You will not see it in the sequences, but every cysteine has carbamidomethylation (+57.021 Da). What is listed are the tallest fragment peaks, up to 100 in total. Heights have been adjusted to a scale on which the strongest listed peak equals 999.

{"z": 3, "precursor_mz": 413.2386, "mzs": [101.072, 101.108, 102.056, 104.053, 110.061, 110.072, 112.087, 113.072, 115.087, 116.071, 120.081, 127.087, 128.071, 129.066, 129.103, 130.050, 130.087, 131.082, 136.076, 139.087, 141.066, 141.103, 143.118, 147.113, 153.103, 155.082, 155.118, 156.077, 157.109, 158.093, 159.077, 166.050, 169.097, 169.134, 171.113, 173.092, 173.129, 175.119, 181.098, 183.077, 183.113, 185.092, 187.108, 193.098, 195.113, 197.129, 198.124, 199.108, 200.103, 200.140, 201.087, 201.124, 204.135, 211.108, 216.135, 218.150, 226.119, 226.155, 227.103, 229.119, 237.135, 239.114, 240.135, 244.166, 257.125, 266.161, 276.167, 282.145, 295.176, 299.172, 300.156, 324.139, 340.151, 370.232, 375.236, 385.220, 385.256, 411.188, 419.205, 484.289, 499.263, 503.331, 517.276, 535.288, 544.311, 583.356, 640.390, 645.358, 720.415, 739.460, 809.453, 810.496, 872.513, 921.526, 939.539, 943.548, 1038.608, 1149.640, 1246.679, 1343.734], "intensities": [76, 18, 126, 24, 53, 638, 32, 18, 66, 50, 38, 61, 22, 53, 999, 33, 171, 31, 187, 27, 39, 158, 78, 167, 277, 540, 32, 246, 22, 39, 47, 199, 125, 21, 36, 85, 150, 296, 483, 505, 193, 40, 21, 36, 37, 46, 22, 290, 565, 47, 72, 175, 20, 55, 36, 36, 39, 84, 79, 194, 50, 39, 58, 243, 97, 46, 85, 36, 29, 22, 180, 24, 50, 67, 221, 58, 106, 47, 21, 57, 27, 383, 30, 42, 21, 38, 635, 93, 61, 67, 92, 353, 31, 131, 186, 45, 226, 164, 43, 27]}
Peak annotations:
mz,ion
175.119,y1
276.167,y2
375.236,y3
503.331,y4
640.390,y5
739.460,y6
370.232,y6++
810.496,y7
939.539,y8
1038.608,y9
200.103,b2
299.172,b3
157.109,y1-H2O
158.093,y1-NH3
921.526,y8-H2O
1149.640,y10-NH3
183.077,b2-NH3
282.145,b3-NH3
411.188,b4-NH3
300.156,internal VEA
101.072,immonium Q
101.108,immonium K
102.056,immonium E
110.072,immonium H
112.087,immonium R-NH3
Rank 1: AQVEAVHKVTR
Confidence: 99%
PTMs: none | Chemical formula: C53H92N18O16 | Mass error: +0.1 ppm | Cleavages seen: 9 of 10 | Protein match: Band 4.1-like protein 5 (Epb41l5, Q8BGS1) | Position in protein: 568-578 | Taxon: Mus musculus | Measured neutral mass: 1236.694 Da

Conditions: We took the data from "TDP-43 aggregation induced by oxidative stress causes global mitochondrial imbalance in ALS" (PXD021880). Species sampled: Mus musculus. Digest: trypsin. The spectra were recorded on Q Exactive HF. Processing: isotope clusters collapsed and converted to charge 1; other peaks left as measured.